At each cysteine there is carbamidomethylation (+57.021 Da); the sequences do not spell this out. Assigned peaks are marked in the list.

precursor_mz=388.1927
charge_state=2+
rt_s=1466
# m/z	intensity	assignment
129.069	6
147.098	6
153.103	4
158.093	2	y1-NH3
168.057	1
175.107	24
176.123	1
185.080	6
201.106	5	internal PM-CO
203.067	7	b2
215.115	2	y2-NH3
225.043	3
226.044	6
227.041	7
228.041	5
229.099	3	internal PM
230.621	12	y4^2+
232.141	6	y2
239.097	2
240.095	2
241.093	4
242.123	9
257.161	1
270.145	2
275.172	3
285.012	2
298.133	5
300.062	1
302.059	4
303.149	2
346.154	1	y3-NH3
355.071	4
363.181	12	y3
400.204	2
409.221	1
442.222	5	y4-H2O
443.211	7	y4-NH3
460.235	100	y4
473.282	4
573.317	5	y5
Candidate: DSIPMGR
Match confidence: confident, 99%
Modified residues: none
Mass error: +1.8 ppm
Explained intensity: 59%
Backbone bonds with an ion: 4 of 6
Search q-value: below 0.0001
Source protein: Oxidoreductase, short-chain dehydrogenase/reductase family (BruAb2_0953, Q576U9)
Location: 211-217
Neutral mass: 774.371 Da
Order not fixed by the main ion series: D1-S2, G6-R7

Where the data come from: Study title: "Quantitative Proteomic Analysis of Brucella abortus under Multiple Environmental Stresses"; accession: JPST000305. Source species: Brucella abortus. Conditions of this sample: strain: 104-M; material: cells. The peptides result from digestion with trypsin. Acquired on Q Exactive.